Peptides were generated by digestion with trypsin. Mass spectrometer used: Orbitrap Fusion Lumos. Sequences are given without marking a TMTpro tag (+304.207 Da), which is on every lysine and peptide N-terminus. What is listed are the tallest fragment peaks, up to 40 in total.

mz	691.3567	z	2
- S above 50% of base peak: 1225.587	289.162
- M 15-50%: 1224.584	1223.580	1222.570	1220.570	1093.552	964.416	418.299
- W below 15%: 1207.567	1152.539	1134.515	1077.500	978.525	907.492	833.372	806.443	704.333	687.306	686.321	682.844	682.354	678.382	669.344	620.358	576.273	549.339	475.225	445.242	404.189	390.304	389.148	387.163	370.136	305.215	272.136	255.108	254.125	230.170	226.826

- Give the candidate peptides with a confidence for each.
  * IMEQTADNR (0.99)

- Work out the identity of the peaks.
  y2-NH3+ 272.136, y2+ 289.162, whole tag 305.215, y3-NH3+ 387.163, int MEQ 389.148, a1+ 390.304, y3+ 404.189, b1+ 418.299, y4+ 475.225, b2+ 549.339, y5+ 576.273, b3+ 678.382, precursor-H2O++ 682.354, precursor-NH3++ 682.844, y6-H2O+ 686.321, y6-NH3+ 687.306, y6+ 704.333, b4+ 806.443, y7+ 833.372, b5+ 907.492, y8+ 964.416, b6+ 978.525, b7+ 1093.552

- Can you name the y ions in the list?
  y2, y3, y4, y5, y6, y7 and y8.